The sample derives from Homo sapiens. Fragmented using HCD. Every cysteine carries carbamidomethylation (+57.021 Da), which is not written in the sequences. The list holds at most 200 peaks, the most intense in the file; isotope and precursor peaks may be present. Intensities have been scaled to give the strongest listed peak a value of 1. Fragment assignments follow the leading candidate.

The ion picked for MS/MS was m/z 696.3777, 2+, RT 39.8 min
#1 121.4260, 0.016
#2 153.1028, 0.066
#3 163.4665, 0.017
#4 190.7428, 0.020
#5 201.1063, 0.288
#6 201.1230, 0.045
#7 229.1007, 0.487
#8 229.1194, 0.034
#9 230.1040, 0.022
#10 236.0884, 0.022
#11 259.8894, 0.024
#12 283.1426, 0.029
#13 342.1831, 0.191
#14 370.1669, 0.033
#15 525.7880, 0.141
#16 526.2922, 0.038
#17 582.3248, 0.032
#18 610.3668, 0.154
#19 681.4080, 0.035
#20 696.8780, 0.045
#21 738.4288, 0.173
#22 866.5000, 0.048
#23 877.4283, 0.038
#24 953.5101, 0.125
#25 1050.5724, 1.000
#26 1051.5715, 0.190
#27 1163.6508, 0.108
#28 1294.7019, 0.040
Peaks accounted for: a2+ (201.1063), b2+ (229.1007), b2+ 13C (230.1040), b3+ (342.1831), y10++ (525.7880), y10++ 13C (526.2922), y11++ (582.3248), y5+ (610.3668), y6+ (681.4080), y7+ (738.4288), y8+ (866.5000), y9+ (953.5101), y10+ (1050.5724), y10+ 13C (1051.5715), y11+ (1163.6508), y12+ (1294.7019)
Best candidate: PMLPSQGAPQRPL
How sure: firm
Monoisotopic mass: 1390.7391 Da; Share of listed intensity explained: 89%; Species: Homo sapiens; Observed mass: 1390.741 Da; Order taken from the database: P9-L13